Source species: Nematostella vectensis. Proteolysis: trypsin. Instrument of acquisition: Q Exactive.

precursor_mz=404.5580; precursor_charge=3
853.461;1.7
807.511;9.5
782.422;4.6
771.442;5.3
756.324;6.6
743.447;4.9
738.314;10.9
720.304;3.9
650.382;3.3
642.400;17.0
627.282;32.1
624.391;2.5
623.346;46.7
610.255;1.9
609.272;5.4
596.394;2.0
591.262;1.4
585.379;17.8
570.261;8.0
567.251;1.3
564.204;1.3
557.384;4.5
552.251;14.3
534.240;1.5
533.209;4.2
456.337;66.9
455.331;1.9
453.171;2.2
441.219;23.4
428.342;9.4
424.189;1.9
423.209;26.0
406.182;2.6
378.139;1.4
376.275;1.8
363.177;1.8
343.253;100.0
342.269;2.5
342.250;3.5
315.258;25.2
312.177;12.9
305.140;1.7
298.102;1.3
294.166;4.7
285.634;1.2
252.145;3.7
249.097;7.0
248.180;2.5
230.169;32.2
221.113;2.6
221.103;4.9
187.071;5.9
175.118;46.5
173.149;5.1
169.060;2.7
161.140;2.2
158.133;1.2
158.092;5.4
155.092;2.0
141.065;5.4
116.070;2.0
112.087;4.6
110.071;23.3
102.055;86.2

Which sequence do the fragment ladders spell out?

The 3+ precursor at m/z 404.5580 corresponds to a neutral mass of 1210.652 Da.

From the C-terminus, the y series, with water plus one proton (19.018) as its origin:
y1 175.118: +156.100 = R
y2 312.177: +137.059 = H
y3 441.219: +129.042 = E
y4 570.261: +129.042 = E
y5 627.282: +57.021 = G
y6 756.324: +129.042 = E
Mass difference, last y ion to MH+: 455.34 = a gap consistent with L/I + L/I, after taking off the terminal +229.16

In the b series, reading runs from the N-terminus and begins at a proton (1.007):
b1 343.253: +342.246 = L/I with the terminal +229.16
b2 456.337: +113.084 = L/I
b3 585.379: +129.042 = E
b4 642.400: +57.021 = G
b5 771.442: +129.042 = E
Step from the final b ion to the whole peptide (MH+ - H2O): 422.21 = unidentified residues

The matching sequence is (tmt)-LLEGEEHR, which has a calculated mass of 1210.651 Da. Note that the steps do not separate L from I.

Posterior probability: 99%
Ion assignments: 102.06 (imm. E) | 110.07 (imm. H) | 112.09 (imm. R-NH3) | 158.09 (y1-NH3) | 169.06 (int. EG-H2O) | 175.12 (y1) | 187.07 (int. EG) | 221.11 (y3 2+) | 230.17 (tag ion) | 285.63 (y4 2+) | 294.17 (y2-H2O) | 305.14 (y5-H2O 2+) | 312.18 (y2) | 315.26 (a1) | 343.25 (b1) | 423.21 (y3-H2O) | 424.19 (y3-NH3) | 428.34 (a2) | 441.22 (y3) | 453.17 (int. GEEH) | 456.34 (b2) | 552.25 (y4-H2O) | 557.38 (a3) | 570.26 (y4) | 585.38 (b3) | 609.27 (y5-H2O) | 610.26 (y5-NH3) | 624.39 (b4-H2O) | 627.28 (y5) | 642.40 (b4) | 738.31 (y6-H2O) | 743.45 (a5) | 756.32 (y6) | 771.44 (b5)